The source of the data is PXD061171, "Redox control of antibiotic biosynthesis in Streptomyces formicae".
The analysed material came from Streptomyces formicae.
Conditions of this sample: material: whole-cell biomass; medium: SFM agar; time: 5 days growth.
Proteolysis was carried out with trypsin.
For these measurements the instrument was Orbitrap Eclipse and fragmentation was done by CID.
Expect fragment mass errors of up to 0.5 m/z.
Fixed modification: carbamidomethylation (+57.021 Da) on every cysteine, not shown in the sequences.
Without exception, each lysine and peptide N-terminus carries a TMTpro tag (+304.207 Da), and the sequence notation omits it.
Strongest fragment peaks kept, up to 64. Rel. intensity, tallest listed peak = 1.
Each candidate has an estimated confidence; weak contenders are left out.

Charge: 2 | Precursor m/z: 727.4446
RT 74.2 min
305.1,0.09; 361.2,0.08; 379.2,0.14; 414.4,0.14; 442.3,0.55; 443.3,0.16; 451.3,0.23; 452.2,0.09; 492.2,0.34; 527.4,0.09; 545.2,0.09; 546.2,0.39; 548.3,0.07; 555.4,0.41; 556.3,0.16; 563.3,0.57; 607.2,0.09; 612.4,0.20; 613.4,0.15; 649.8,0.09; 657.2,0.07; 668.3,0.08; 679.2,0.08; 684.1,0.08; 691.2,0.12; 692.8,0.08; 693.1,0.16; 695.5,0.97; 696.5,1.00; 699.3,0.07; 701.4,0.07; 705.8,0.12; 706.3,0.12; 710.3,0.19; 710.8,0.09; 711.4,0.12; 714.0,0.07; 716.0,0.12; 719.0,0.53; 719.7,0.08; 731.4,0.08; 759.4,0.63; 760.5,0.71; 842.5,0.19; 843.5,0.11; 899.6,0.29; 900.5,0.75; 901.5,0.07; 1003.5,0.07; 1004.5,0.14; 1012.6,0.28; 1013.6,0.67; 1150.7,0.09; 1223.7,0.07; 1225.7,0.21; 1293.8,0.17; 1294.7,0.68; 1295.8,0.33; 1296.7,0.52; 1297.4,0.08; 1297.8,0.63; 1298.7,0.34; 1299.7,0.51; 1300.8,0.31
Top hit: HLGFPFK
Match confidence: very strong, 99%
Mods: only the fixed ones; Chemical formula: C59[13C]14H110N12[15N]4O14; Calculated monoisotopic mass: 1452.8739 Da; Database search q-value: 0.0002; From protein: Large ribosomal subunit protein uL5 (rplE, A0ABY3WDW5); Residues: 177-183; Residues the ladder does not order: P5-F6
Annotation:
- y1 +K, 451.3
- y3 +PF, 695.5
- y4 +F, 842.5
- y5 +G, 899.6
- y6 +L, 1012.6
- b1 +H, 442.3
- b2 +L, 555.4
- b3 +G, 612.4
- b4 +F, 759.4
- b6 +PF, 1003.5
- a1, 414.4
- a2, 527.4
- a4, 731.4
- b1 isotope, 443.3
- y1 isotope, 452.2
- b2 isotope, 556.3
- y4 isotope, 843.5